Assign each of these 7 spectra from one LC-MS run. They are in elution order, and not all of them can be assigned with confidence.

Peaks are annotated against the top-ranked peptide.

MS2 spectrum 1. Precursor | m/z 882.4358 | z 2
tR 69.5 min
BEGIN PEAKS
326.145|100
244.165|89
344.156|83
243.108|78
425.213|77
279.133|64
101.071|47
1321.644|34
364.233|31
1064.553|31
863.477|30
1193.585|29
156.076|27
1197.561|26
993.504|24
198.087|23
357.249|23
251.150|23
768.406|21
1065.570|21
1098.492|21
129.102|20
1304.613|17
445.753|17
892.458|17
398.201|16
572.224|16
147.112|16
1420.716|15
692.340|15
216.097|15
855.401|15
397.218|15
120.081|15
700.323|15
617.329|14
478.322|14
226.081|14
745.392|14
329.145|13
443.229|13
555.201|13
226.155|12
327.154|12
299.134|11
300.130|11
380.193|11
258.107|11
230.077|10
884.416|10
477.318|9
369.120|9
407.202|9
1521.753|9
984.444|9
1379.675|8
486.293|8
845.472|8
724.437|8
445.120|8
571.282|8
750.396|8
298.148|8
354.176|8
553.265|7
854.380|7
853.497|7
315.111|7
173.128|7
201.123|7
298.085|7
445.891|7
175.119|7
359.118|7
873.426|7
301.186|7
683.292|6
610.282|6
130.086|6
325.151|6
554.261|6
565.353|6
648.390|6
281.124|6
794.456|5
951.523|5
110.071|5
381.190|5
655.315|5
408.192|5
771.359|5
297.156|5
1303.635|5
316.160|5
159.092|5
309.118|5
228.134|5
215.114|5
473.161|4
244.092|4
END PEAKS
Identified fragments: 147.112 y1 +K, 244.165 y2 +P, 357.249 y3 +L, 486.293 y4 +E, 617.329 y5 +M, 745.392 y6 +Q, 892.458 y7 +F, 993.504 y8 +T, 1193.585 y10 +EA, 1321.644 y11 +Q, 1420.716 y12 +V, 1521.753 y13 +T, 243.108 b2 +[Carbamidomethyl]-AN, 344.156 b3 +T, 571.282 b5 +VQ, 700.323 b6 +E, 771.359 b7 +A, 129.102 y1-H2O, 130.086 y1-NH3, 226.155 y2-H2O, 1303.635 y11-H2O, 1304.613 y11-NH3, 226.081 b2-NH3, 326.145 b3-H2O, 425.213 b4-H2O, 554.261 b5-NH3, 683.292 b6-NH3, 101.071 a1, 215.114 a2, 316.160 a3, 873.426 parent-H2O 2+, 173.128 internal TV-CO, 198.087 internal NT-H2O, 201.123 internal TV, 216.097 internal NT, 228.134 internal VQ, 258.107 internal QE, 329.145 internal QEA, 120.081 Imm-F
Likeliest peptide: [Carbamidomethyl]-ANTVQEATFQMELPK
Probability correct: 70%
Runners-up: something unlisted (confidence 30%)

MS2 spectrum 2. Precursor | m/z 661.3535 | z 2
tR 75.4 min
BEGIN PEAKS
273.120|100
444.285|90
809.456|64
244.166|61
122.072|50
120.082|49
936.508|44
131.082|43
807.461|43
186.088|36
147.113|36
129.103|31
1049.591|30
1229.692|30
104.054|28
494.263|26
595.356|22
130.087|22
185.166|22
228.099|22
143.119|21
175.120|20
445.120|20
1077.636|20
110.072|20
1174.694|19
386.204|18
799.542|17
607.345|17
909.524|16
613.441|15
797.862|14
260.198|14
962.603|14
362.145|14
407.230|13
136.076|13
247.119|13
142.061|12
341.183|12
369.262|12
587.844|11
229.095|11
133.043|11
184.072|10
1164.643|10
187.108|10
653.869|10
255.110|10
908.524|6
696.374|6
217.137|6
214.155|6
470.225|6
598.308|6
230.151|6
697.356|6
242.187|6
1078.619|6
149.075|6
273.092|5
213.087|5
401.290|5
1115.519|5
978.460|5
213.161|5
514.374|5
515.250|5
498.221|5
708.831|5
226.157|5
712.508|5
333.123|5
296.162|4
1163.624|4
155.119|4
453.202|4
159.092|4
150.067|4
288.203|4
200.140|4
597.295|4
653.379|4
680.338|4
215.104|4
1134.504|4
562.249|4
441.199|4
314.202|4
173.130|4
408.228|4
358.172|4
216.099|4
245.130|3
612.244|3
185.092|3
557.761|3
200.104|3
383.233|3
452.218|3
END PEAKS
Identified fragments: 147.113 y1 +K, 244.166 y2 +P, 407.230 y3 +Y, 494.263 y4 +S, 607.345 y5 +L, 807.461 y7 +SI, 936.508 y8 +E, 1049.591 y9 +L, 1163.624 y10 +N, 273.120 b2 +[Carbamidomethyl]-TN, 386.204 b3 +L, 515.250 b4 +E, 129.103 y1-H2O, 130.087 y1-NH3, 226.157 y2-H2O, 255.110 b2-H2O, 498.221 b4-NH3, 697.356 b6-H2O, 131.082 a1, 136.076 Imm-Y
Likeliest peptide: [Carbamidomethyl]-TNLESILSYPK
Probability correct: 85%
Runners-up: something unlisted (confidence 15%)
Explained intensity: 35%

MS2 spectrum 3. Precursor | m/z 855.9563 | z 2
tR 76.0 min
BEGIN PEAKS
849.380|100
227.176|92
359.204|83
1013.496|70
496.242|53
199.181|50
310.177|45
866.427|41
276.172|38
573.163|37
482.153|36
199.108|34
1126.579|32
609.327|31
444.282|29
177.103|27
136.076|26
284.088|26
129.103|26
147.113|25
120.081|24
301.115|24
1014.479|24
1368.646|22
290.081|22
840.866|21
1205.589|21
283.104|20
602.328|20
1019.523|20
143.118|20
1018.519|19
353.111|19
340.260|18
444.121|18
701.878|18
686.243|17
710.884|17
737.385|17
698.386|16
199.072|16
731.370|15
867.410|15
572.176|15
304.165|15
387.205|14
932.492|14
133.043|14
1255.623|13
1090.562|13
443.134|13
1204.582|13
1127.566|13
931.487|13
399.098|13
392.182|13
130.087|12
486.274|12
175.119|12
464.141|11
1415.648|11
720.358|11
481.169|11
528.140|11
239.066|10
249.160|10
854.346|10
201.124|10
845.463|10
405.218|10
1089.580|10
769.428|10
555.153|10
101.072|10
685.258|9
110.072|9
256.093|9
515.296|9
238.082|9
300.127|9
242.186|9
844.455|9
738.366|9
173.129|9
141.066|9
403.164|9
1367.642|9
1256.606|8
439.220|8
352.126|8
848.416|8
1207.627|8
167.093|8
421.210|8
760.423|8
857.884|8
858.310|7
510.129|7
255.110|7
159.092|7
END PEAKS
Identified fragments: 147.113 y1 +K, 760.423 y7, 1207.627 y11, 304.165 b2 +[Carbamidomethyl]-FV, 405.218 b3 +T, 129.103 y1-H2O, 130.087 y1-NH3, 387.205 b3-H2O, 486.274 b4-H2O, 177.103 a1, 276.172 a2, 101.072 Imm-Q, 120.081 Imm-F
Likeliest peptide: [Carbamidomethyl]-FVTVQATFGTQVVEK
Probability correct: 40%
Runners-up: something unlisted (confidence 60%)

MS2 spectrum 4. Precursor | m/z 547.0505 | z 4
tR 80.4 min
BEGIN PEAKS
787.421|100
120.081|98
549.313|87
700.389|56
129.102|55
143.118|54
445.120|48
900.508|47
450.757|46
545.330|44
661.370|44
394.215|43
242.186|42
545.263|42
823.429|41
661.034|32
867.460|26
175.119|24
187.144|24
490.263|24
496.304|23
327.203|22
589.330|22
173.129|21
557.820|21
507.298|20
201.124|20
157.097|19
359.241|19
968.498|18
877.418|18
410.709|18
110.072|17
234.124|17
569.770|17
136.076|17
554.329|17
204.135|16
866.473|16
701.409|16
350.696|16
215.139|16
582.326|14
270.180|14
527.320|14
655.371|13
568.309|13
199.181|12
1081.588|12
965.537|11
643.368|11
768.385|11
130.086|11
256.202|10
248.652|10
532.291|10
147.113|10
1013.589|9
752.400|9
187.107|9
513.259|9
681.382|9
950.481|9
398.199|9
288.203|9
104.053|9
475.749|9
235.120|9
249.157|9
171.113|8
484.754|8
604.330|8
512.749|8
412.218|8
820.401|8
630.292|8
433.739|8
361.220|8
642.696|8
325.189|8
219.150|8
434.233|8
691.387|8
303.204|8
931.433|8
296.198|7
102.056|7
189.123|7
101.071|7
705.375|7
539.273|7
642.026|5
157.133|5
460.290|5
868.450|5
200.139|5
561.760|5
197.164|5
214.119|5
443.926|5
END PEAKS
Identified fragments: 175.119 y1 +R, 288.203 y2 +L, 359.241 y3 +A, 496.304 y4 +H, 248.652 y4 2+, 643.368 y5 +F, 700.389 y6 +G, 350.696 y6 2+, 787.421 y7 +S, 394.215 y7 2+, 900.508 y8 +L, 450.757 y8 2+, 1013.589 y9 +L, 507.298 y9 2+, 557.820 y10 2+ +T, 157.097 b1 +[Carbamidomethyl]-V, 214.119 b2 +G, 327.203 b3 +L, 549.313 y10-NH3 2+, 691.387 y13-H2O 2+, 129.102 a1, 143.118 internal GL-CO, 171.113 internal GL, 173.129 internal LS-CO, 187.144 internal TL-CO, 201.124 internal LS, 215.139 internal TL, 104.053 Imm-M, 110.072 Imm-H, 120.081 Imm-F
Likeliest peptide: [Carbamidomethyl]-VGLSGMAIADVTLLSGFHALR
Probability correct: 85%
Runners-up: something unlisted (confidence 15%)
Explained intensity: 49%

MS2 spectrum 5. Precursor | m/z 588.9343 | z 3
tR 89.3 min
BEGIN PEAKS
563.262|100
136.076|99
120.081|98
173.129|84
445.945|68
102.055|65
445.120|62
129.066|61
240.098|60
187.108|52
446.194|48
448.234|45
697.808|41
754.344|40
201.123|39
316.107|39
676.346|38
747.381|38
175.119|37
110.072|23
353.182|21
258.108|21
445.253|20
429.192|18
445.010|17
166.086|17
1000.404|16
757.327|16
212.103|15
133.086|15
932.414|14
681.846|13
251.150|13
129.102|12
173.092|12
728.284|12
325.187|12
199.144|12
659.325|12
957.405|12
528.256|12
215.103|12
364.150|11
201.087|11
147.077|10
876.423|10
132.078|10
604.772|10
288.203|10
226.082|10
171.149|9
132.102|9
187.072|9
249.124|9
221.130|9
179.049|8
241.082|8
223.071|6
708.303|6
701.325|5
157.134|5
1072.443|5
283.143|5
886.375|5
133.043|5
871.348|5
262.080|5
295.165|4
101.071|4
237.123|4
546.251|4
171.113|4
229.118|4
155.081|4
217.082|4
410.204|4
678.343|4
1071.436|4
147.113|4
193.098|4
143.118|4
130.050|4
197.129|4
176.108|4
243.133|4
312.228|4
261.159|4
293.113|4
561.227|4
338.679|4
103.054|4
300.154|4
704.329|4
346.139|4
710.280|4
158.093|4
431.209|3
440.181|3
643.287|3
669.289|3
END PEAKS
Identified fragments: 175.119 y1 +R, 288.203 y2 +L, 448.234 y3 +C[Carbamidomethyl], 563.262 y4 +D, 676.346 y5 +L, 338.679 y5 2+, 747.381 y6 +A, 604.772 y9 2+ +FYE[Cation:Na], 669.289 y10 2+ +E, 697.808 y11 2+ +G, 754.344 y12 2+ +L, 258.108 b2 +EQ, 704.329 b6, 158.093 y1-NH3, 431.209 y3-NH3, 659.325 y5-NH3, 240.098 b2-H2O, 241.082 b2-NH3, 353.182 b3-H2O, 410.204 b4-H2O, 1000.404 b8-H2O, 1071.436 b9-H2O, 1072.443 b9-NH3, 102.055 a1, 143.118 internal LG-CO, 171.113 internal LG, 187.072 internal GE, 201.123 internal LD-CO, 223.071 internal E[Cation:Na]A, 229.118 internal LD, 300.154 internal LGE, 440.181 internal EFY, 101.071 Imm-Q, 120.081 Imm-F, 133.043 Imm-C(cam), 136.076 Imm-Y
Likeliest peptide: EQLGEFYEALDC[Carbamidomethyl]LR with a sodium ion in place of a proton (+21.982 Da); the site is not settled
Probability correct: 90%

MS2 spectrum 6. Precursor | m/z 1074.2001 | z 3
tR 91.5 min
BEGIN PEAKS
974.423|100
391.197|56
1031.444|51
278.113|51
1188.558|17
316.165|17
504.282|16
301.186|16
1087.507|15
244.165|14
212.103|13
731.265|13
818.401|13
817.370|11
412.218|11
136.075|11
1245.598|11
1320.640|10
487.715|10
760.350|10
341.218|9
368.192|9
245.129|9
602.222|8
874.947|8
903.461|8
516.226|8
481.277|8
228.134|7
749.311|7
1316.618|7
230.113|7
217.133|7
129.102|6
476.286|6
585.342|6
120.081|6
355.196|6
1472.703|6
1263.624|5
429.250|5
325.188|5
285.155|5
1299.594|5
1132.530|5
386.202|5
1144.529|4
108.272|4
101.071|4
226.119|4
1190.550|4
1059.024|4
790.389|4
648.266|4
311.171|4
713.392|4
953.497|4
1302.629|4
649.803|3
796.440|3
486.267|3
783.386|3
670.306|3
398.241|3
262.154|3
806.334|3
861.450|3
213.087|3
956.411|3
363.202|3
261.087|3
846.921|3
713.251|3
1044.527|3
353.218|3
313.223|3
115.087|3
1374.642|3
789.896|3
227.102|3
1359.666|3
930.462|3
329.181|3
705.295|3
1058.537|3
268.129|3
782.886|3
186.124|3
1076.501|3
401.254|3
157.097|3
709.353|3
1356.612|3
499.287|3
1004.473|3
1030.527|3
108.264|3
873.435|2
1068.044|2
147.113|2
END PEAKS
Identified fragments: 147.113 y1 +K, 244.165 y2 +P, 648.266 y5 +C[Carbamidomethyl]DE, 749.311 y6 +T, 974.423 y8 +PQ, 487.715 y8 2+, 1087.507 y9 +L, 1188.558 y10 +T, 1316.618 y11 +Q, 1472.703 y13 +GV, 278.113 b2 +YN, 391.197 b3 +I, 504.282 b4 +L, 1044.527 b8, 1320.640 b10 +EF, 709.353 b11 2+ +P, 782.886 b12 2+ +F, 818.401 b13 2+ +A, 874.947 b14 2+ +L, 903.461 b15 2+ +G, 129.102 y1-H2O, 355.196 y3-H2O, 956.411 y8-H2O, 1299.594 y11-NH3, 649.803 y11-H2O 2+, 261.087 b2-NH3, 486.267 b4-H2O, 1302.629 b10-H2O, 1058.537 b18-H2O 2+, 1059.024 b18-NH3 2+, 363.202 a3, 476.286 a4, 157.097 internal GV, 212.103 internal QT-H2O, 217.133 internal FP-CO, 226.119 internal PQ, 227.102 internal EP, 228.134 internal NI, 230.113 internal QT, 245.129 internal FP, 285.155 internal GVQ, 311.171 internal VQT-H2O, 316.165 internal PFA, 329.181 internal VQT, 341.218 internal NIL, 386.202 internal GVQT, 398.241 internal LGVQ, 412.218 internal PE[Carbamidomethyl]K, 429.250 internal PFAL, 585.342 internal PFALGV, 602.222 internal PQTC[Carbamidomethyl]D, 670.306 internal PE[Carbamidomethyl]KEE, 731.265 internal PQTC[Carbamidomethyl]DE, 817.370 internal PE[Carbamidomethyl]KEEF, 101.071 Imm-Q, 120.081 Imm-F, 136.075 Imm-Y, 783.386 b12 2+ M+1
Likeliest peptide: YNILPE[Carbamidomethyl]KEEFPFALGVQTLPQTC[Carbamidomethyl]DEPK
Probability correct: 25%
Runners-up: YNILPEKE[Carbamidomethyl]EFPFALGVQTLPQTC[Carbamidomethyl]DEPK (confidence 25%); YNILPEK[Carbamidomethyl]EEFPFALGVQTLPQTC[Carbamidomethyl]DEPK (confidence 20%); YNILPEKEE[Carbamidomethyl]FPFALGVQTLPQTC[Carbamidomethyl]DEPK (confidence 5%); something unlisted (confidence 25%)

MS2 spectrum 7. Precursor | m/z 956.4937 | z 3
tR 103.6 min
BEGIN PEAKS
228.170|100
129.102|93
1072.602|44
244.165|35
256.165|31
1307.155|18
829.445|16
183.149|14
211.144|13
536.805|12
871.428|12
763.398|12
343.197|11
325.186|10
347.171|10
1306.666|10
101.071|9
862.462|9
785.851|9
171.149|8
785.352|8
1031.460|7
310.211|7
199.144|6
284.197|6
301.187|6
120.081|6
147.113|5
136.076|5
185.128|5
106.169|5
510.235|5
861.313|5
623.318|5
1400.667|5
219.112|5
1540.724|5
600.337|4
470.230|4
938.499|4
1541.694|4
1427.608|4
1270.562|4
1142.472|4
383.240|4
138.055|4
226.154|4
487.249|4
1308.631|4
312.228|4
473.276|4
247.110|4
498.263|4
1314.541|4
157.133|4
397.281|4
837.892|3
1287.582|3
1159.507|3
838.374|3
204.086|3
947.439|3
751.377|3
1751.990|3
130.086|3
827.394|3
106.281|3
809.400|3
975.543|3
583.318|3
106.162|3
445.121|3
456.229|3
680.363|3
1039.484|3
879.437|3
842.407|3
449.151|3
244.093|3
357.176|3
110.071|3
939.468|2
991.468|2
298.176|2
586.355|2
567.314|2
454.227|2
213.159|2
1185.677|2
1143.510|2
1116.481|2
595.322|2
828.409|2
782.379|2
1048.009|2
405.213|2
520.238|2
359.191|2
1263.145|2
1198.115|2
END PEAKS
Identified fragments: 147.113 y1 +K, 244.165 y2 +P, 359.191 y3 +D, 487.249 y4 +Q, 600.337 y5 +I, 763.398 y6 +Y, 862.462 y7 +V, 975.543 y8 +L, 1072.602 y9 +P, 536.805 y9 2+, 1185.677 y10 +I, 1751.990 y15, 1263.145 y21 2+, 1306.666 y22 2+ +S, 256.165 b2 +[Carbamidomethyl]-VV, 343.197 b3 +S, 1116.481 b9, 785.352 b13 2+, 130.086 y1-NH3, 226.154 y2-H2O, 325.186 b3-H2O, 456.229 b4-H2O, 129.102 a1, 228.170 a2, 183.149 internal PL-CO, 211.144 internal PL, 213.159 internal LV, 244.093 internal EN, 310.211 internal PLV, 357.176 internal LNE, 405.213 internal YIQ, 454.227 internal PLNE, 473.276 internal PLVY, 520.238 internal YIQD, 567.314 internal PLNEL, 586.355 internal PLVYI, 101.071 Imm-Q, 110.071 Imm-H, 120.081 Imm-F, 136.076 Imm-Y, 785.851 b13 2+ M+1
Likeliest peptide: [Carbamidomethyl]-VVSMDENFHPLNELIPLVYIQDPK
Probability correct: 75%
Runners-up: something unlisted (confidence 25%)

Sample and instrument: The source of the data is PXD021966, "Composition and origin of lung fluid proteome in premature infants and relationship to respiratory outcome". This one is from Homo sapiens. Global proteomics of tracheal aspirate and plasma from intubated extremely premature infants with lung injury, to find the composition and origin of lung fluid proteins and candidate biomarkers of later respiratory outcome. This deposit contains tracheal aspirate and plasma runs from different infants. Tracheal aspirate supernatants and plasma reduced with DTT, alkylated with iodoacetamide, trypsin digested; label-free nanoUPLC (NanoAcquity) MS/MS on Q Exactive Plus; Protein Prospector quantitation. Conditions of this sample: material: blood plasma; clinical group: intubated premature infant with lung injury. Proteolysis was carried out with trypsin. Method used for fragmentation: HCD.